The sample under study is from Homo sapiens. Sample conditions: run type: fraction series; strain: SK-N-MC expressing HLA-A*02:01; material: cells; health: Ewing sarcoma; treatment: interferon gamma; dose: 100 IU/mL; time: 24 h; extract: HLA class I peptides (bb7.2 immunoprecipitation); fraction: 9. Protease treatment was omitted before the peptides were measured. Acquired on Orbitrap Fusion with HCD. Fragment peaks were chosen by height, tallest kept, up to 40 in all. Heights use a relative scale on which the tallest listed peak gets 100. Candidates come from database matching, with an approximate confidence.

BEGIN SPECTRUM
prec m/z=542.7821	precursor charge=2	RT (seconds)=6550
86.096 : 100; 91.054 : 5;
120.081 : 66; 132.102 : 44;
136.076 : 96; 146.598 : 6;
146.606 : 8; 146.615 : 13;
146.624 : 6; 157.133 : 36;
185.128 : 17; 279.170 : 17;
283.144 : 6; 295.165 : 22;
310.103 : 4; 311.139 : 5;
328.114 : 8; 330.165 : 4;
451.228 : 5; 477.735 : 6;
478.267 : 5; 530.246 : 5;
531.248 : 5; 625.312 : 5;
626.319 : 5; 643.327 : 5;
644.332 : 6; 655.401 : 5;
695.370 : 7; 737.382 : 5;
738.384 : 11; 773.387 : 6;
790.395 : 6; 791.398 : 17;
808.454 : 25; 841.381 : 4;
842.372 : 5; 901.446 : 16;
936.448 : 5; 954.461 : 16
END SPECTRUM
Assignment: AIEDTIFYL
Match confidence: confident, 99%
PTMs: none
Formula: C52H77N9O16
Theoretical neutral mass: 1083.5488 Da
Error: +0.8 ppm
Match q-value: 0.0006
Protein's organism: Homo sapiens
Precursor neutral mass: 1083.550 Da
Order taken from the database: A1-I2, E3-T5
What each peak is: 86.096 is immonium L/I, 136.076 is immonium Y, 120.081 is immonium F, 132.102 is y1, 157.133 is a2, 295.165 is y2, 185.128 is b2, 790.395 is b7, 283.144 is FY-CO internal, 643.327 is b6, 530.246 is b5, 311.139 is FY internal, 330.165 is DTI internal